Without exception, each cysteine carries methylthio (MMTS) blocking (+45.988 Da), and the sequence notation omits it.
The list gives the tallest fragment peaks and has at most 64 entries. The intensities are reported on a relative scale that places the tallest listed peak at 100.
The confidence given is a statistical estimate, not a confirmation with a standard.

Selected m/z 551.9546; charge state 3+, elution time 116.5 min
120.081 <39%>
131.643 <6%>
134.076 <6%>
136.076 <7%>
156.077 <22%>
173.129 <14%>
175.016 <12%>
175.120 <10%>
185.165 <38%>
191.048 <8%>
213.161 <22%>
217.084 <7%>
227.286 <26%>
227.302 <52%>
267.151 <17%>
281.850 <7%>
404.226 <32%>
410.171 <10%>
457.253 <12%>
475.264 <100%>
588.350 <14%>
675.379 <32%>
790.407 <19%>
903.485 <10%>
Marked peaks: 175.12 = y1, 404.23 = y3, 475.26 = y4, 588.35 = y5, 675.38 = y6, 790.41 = y7, 903.49 = y8, 213.16 = b2, 457.25 = y4-H2O, 185.17 = a2, 410.17 = internal FFD, 120.08 = Imm-F
Top candidate: VLFFDELDSIATQR
Match confidence: 99%
Mods: none | Mass error: +0.6 ppm | Cleavages seen: 8 of 13 | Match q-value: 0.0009 | Precursor neutral mass: 1652.842 Da | Specificity: one end was not made by the enzyme

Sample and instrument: The sample material stems from Arabidopsis thaliana. Experimental condition: strain: Col-0; material: seedlings, 7-day-old; extract: streptavidin pull-down of biotinylated proteins, on-bead trypsin digest. Protein cleavage by trypsin. Spectra were recorded on Orbitrap Exploris 480 using HCD fragmentation.